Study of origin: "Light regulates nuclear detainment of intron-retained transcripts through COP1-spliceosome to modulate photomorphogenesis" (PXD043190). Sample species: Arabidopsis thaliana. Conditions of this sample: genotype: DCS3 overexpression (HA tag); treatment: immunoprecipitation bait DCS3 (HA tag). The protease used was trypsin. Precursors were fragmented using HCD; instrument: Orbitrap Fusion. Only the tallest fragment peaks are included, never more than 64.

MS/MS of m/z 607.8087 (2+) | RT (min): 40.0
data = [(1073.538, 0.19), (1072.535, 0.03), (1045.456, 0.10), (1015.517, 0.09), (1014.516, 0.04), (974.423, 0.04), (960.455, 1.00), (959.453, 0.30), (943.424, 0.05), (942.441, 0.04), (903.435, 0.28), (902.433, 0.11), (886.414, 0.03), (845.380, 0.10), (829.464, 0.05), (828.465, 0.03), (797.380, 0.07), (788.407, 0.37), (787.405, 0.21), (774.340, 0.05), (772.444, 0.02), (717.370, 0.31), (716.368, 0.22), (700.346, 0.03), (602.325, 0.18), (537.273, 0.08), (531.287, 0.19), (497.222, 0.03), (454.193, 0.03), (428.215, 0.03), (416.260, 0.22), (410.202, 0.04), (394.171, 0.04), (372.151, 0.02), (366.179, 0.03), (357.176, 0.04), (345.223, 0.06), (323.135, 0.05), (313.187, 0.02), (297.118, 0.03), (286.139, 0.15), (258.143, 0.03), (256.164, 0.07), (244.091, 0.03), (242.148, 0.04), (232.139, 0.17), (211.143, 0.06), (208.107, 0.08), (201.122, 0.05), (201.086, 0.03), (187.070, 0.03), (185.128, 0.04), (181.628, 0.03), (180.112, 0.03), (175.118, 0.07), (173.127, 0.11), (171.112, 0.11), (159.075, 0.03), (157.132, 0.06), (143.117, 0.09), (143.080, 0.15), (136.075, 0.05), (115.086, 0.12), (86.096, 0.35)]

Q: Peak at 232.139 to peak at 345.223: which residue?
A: The spacing comes out at 113.084. That corresponds to leucine or isoleucine (L/I), residue mass 113.084.

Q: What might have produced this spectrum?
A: [Acetyl]-EKQGGAQELGR [95%]

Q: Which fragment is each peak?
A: 86.096 imm. L/I | 175.118 y1 | 232.139 y2 | 345.223 y3 | 357.176 y7-NH3++ | 410.202 b3-H2O | 428.215 b3 | 602.325 y5 | 787.405 y8

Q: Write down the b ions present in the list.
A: b3.

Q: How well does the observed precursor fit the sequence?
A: theoretical_mz=607.8098; error=-1.9 ppm.

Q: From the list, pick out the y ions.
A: y1, y2, y3, y5 and y8.